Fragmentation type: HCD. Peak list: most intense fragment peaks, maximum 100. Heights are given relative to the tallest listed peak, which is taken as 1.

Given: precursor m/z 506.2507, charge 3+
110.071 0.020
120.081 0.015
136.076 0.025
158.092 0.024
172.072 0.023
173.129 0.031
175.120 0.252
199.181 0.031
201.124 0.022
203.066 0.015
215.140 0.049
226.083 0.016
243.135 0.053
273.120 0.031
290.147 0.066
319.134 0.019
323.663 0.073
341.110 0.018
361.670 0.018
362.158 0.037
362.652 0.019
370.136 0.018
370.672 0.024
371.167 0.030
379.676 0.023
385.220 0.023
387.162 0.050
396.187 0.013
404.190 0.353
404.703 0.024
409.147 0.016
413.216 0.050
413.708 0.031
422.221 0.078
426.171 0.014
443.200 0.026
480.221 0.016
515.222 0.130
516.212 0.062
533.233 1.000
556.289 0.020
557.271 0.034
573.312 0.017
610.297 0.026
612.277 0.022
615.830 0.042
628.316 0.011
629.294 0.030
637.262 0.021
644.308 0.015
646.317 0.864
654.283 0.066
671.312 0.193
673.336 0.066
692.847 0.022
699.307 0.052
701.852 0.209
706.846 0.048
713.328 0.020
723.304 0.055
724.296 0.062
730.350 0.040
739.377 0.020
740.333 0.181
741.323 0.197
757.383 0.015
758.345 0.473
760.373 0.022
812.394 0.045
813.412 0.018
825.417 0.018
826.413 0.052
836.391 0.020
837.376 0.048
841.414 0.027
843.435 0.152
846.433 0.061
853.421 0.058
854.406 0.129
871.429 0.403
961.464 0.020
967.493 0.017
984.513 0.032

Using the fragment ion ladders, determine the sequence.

For the precursor at m/z 506.2507 in charge state 3+, the neutral mass is 1515.730 Da.

y series from the C-terminal end, starting value H2O + H+ (19.018):
y1 175.120: +156.102 = R
y2 290.147: +115.027 = D
y3 404.190: +114.043 = N
y4 533.233: +129.043 = E
y5 646.317: +113.084 = L/I
y7 846.433: +200.116 = a gap, perhaps L/I + S, or T + V
y8 961.464: +115.031 = D
Mass difference, last y ion to MH+: 555.27 = a gap, not read here

b series, N-terminal end first, starting from the mass of a proton (1.007):
b2 172.072: +171.065 = a gap, perhaps G + N
b4 443.200: +271.128 = a gap, perhaps D + R
b5 556.289: +113.089 = L/I
b6 671.312: +115.023 = D
b7 758.345: +87.033 = S
b8 871.429: +113.084 = L/I
b9 984.513: +113.084 = L/I

Putting the steps together: [gap 171.065][gap 271.128]LDSLLENDR. This is not a full sequence. I and L are not distinguished.

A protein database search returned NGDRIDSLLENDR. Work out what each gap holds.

171.065 = NG (calculated 171.064)
271.128 = DR (calculated 271.128)
Whole peptide: calculated 1515.728 Da, measured 1515.730.

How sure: very strong
Assigned peaks: y1-NH3 = 158.09 | b2 = 172.07 | int(SL-CO) = 173.13 | y1 = 175.12 | int(SL) = 201.12 | int(DS) = 203.07 | int(LE-CO) = 215.14 | int(LE) = 243.14 | y2-NH3 = 273.12 | y2 = 290.15 | y5^2 = 323.66 | b7-H2O^2 = 370.67 | b7-NH3^2 = 371.17 | b7^2 = 379.68 | int(DRI) = 385.22 | y3-NH3 = 387.16 | y3 = 404.19 | b4-NH3 = 426.17 | b4 = 443.20 | y4-H2O = 515.22 | y4 = 533.23 | b5 = 556.29 | y10^2 = 615.83 | y5-NH3 = 629.29 | y5 = 646.32 | b6-NH3 = 654.28 | b6 = 671.31 | y11^2 = 673.34 | y12-H2O^2 = 692.85 | y12^2 = 701.85 | a7 = 730.35 | b7-H2O = 740.33 | b7-NH3 = 741.32 | b7 = 758.35 | a8 = 843.44 | y7 = 846.43 | b8-H2O = 853.42 | b8-NH3 = 854.41 | b8 = 871.43 | y8 = 961.46 | b9-NH3 = 967.49 | b9 = 984.51